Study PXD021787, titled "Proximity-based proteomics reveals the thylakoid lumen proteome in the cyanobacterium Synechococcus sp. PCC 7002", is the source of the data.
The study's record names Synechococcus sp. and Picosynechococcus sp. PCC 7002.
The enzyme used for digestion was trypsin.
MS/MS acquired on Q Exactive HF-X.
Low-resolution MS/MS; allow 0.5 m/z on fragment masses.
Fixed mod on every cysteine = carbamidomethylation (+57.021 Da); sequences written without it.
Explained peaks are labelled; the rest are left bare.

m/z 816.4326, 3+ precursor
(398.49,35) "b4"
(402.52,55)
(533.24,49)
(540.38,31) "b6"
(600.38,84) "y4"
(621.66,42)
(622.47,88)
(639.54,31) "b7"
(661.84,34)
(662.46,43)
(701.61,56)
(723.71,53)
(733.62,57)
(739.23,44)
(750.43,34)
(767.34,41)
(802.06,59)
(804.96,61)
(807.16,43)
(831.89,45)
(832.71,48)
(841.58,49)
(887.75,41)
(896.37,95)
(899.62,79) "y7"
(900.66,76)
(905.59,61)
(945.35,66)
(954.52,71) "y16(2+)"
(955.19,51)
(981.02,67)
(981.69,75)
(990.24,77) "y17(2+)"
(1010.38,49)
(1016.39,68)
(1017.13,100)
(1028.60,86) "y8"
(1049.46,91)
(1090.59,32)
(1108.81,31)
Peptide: LGNLAAVQPLIESLESPDYYVR - 90%
Modifications: none
Elemental formula: C111H175N27O35
Theoretical neutral mass: 2446.2744 Da
Error: +0.6 ppm
Bonds covered: 7 of 21